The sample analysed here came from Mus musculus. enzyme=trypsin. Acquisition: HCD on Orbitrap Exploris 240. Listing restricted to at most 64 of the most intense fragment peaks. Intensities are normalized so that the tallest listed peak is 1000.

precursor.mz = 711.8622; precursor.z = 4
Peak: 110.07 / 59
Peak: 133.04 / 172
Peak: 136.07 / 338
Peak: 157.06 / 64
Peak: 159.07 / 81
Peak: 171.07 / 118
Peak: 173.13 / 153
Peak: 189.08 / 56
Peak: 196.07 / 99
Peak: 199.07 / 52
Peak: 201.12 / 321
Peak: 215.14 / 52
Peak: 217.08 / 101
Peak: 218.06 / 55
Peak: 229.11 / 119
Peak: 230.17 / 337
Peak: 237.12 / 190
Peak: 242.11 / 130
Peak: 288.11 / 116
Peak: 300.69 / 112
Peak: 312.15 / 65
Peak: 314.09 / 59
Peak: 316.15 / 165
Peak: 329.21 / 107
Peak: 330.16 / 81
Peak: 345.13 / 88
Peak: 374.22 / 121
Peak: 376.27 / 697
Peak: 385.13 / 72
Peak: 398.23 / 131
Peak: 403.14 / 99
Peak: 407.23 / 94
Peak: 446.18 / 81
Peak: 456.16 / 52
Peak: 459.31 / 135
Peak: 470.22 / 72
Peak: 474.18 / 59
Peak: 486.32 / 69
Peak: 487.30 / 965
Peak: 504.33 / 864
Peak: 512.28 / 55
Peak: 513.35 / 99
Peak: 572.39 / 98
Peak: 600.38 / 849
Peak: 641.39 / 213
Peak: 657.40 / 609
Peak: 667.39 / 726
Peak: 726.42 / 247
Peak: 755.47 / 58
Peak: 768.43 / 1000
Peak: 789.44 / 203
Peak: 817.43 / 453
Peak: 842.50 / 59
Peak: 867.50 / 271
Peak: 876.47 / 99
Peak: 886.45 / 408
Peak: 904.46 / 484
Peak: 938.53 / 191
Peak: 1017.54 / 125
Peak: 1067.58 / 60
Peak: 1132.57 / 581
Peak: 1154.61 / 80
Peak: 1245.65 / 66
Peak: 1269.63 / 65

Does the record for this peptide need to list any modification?
Yes. Modification list: a TMT 6/10/11-plex tag on the N-terminus, carbamidomethylation on C6 and a TMT 6/10/11-plex tag on K23.

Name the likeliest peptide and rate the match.
(tmt)-GSLLGC(cam)SIDITSAADSEAVTYQK(tmt)
Estimated confidence: 99%

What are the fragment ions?
C(cam) immonium = 133.04, Y immonium = 136.07, internal SA = 159.07, internal TS-H2O = 171.07, internal SL-CO = 173.13, internal TS = 189.08, internal SE-H2O = 199.07, internal SL = 201.12, internal IT = 215.14, internal SE = 217.08, internal GC(cam) = 218.06, internal ID = 229.11, intact tag = 230.17, internal SEA = 288.11, internal DIT-H2O = 312.15, internal SID = 316.15, internal DIT = 330.16, internal SAAD = 345.13, b2 = 374.22, y1 = 376.27, internal ADSE = 403.14, a3 = 459.31, y2-H2O = 486.32, b3 = 487.30, y2 = 504.33, a4 = 572.39, b4 = 600.38, b5 = 657.40, y3 = 667.39, y4 = 768.43, a6 = 789.44, b6 = 817.43, y5 = 867.50, a7 = 876.47, b7-H2O = 886.45, b7 = 904.46, y6 = 938.53, b8 = 1017.54, y7 = 1067.58, b9 = 1132.57, y8 = 1154.61, b10 = 1245.65, y9 = 1269.63

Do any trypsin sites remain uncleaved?
The peptide contains none.

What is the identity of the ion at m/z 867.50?
The annotation at m/z 867.50 is y5, which stands for the last 5 residues (VTYQK), charge 1+.